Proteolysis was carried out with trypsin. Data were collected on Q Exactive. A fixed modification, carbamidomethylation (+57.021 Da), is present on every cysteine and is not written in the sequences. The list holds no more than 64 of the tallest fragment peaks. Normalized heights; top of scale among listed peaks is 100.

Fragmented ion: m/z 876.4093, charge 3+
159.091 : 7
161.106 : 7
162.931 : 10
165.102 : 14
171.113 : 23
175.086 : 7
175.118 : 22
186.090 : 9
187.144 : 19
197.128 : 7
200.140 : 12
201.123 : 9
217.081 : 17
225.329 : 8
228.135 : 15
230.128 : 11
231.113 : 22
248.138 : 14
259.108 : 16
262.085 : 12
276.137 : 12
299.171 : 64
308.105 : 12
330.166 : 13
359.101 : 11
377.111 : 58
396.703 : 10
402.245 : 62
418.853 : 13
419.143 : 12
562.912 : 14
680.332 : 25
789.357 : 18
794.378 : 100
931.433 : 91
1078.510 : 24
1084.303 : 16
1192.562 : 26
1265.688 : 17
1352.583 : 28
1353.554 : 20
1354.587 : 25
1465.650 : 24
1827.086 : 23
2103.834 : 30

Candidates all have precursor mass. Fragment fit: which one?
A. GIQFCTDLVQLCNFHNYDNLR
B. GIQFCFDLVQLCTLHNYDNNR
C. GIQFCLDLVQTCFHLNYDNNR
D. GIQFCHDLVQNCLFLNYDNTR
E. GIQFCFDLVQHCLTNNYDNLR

GIQFCTDLVQLCNFHNYDNLR, candidate A. The number of matched b and y ions is 11 for A, 3 for B, 5 for C, 3 for D and 6 for E.

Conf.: very high, 99%
Peak assignments:
b(2)	171.113
y(1)	175.118
int. VQ-28	200.140
int. TD	217.081
int. VQ	228.135
int. CT	262.085
b(3)	299.171
int. FC	308.105
int. TDL	330.166
int. CTD-18	359.101
int. CTD	377.111
y(3)	402.245
y(5)	680.332
y(6)	794.378
y(7)	931.433
y(8)	1078.510
y(9)	1192.562
y(10)	1352.583
y(11)	1465.650